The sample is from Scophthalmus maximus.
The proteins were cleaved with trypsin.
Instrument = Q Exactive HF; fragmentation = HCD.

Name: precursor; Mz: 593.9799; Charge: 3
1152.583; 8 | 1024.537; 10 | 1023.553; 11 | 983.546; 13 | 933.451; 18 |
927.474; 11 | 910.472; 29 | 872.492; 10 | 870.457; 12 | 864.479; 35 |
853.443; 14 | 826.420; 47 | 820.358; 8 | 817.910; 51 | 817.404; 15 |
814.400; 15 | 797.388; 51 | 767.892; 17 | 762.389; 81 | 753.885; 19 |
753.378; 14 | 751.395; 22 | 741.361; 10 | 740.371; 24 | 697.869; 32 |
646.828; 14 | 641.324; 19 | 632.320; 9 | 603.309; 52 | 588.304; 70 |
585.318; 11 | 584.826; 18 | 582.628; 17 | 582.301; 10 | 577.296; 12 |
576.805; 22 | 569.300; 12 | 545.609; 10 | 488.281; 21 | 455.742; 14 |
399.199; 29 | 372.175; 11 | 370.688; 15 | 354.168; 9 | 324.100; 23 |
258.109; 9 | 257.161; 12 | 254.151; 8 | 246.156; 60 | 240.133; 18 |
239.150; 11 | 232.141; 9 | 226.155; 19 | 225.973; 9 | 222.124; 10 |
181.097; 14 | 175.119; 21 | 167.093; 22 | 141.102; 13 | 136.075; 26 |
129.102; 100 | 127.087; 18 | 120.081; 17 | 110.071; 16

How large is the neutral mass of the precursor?
It is 1778.918 Da, since (m/z − 1.00728) × 3 gives that value.

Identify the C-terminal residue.
Arginine, R.

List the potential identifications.
1. KQELEEILH[+57.0215]DLEAR, fairly confident, 90%

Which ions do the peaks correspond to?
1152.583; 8 ? | 1024.537; 10 ? | 1023.553; 11 y8 | 983.546; 13 b8 | 933.451; 18 ? |
927.474; 11 ? | 910.472; 29 y7 | 872.492; 10 ? | 870.457; 12 b7 | 864.479; 35 ? |
853.443; 14 ? | 826.420; 47 y13^2 | 820.358; 8 ? | 817.910; 51 y13-NH3^2 | 817.404; 15 y13-H2O^2 |
814.400; 15 ? | 797.388; 51 y6 | 767.892; 17 b12^2 | 762.389; 81 y12^2 | 753.885; 19 y12-H2O^2+i |
753.378; 14 y12-H2O^2 | 751.395; 22 ? | 741.361; 10 ? | 740.371; 24 ? | 697.869; 32 y11^2 |
646.828; 14 b10^2 | 641.324; 19 y10^2 | 632.320; 9 y10-H2O^2 | 603.309; 52 y5 | 588.304; 70 prec-NH3^3 |
585.318; 11 ? | 584.826; 18 ? | 582.628; 17 ? | 582.301; 10 ? | 577.296; 12 ? |
576.805; 22 y9^2 | 569.300; 12 ? | 545.609; 10 ? | 488.281; 21 y4 | 455.742; 14 y7^2 |
399.199; 29 y6^2 | 372.175; 11 internal ELE | 370.688; 15 ? | 354.168; 9 internal ELE-H2O | 324.100; 23 ? |
258.109; 9 internal QE | 257.161; 12 b2 | 254.151; 8 ? | 246.156; 60 y2 | 240.133; 18 b2-NH3 |
239.150; 11 b2-H2O | 232.141; 9 ? | 226.155; 19 ? | 225.973; 9 ? | 222.124; 10 ? |
181.097; 14 ? | 175.119; 21 y1 | 167.093; 22 ? | 141.102; 13 ? | 136.075; 26 ? |
129.102; 100 ? | 127.087; 18 ? | 120.081; 17 b2-H2O^2 | 110.071; 16 imm H

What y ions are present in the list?
y1, y2, y4, y5, y6, y7, y8, y9, y10, y11, y12 and y13.

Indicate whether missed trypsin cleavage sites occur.
Yes, 1: after K1.

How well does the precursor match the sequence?
The deviation from the calculated m/z of 593.9794 is +0.9 ppm.